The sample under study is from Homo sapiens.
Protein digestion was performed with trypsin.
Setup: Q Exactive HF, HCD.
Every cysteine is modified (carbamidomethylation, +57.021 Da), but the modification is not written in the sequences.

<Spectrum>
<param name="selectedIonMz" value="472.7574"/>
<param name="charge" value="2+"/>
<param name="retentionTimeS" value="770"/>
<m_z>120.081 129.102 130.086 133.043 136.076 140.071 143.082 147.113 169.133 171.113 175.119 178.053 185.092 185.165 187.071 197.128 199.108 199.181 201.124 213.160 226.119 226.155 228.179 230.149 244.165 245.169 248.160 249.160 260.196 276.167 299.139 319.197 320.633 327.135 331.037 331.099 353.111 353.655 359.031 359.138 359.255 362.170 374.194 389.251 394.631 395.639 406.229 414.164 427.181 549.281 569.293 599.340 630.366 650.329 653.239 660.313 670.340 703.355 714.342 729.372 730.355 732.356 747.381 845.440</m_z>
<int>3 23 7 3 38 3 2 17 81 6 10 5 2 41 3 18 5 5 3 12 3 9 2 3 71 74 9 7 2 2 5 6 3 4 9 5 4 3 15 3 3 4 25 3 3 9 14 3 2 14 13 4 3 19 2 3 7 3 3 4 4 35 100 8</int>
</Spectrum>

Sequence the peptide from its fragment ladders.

Charge 2+ and m/z 472.7574 put the neutral mass of the precursor at 943.500 Da.

y ladder, read from the C-terminal end, beginning with water plus a proton (19.018):
y1 147.113: +128.095 = K
y2 248.160: +101.047 = T
y3 319.197: +71.037 = A
y4 406.229: +87.032 = S
y5 569.293: +163.064 = Y
y6 732.356: +163.063 = Y
y7 845.440: +113.084 = L/I
What remains between the final y ion and the whole peptide (MH+)? 99.07 = V

Answer: the peptide is VLYYSATK, with calculated mass 943.501 Da. Telling L from I takes more than these masses.

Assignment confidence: firm, 99%
Peak identities: 129.102 is y1-H2O+; 130.086 is y1-NH3+; 136.076 is immonium Y; 147.113 is y1+; 185.165 is a2+; 213.160 is b2+; 230.149 is y2-H2O+; 248.160 is y2+; 319.197 is y3+; 406.229 is y4+; 414.164 is internal YYS; 569.293 is y5+; 714.342 is y6-H2O+; 732.356 is y6+; 845.440 is y7+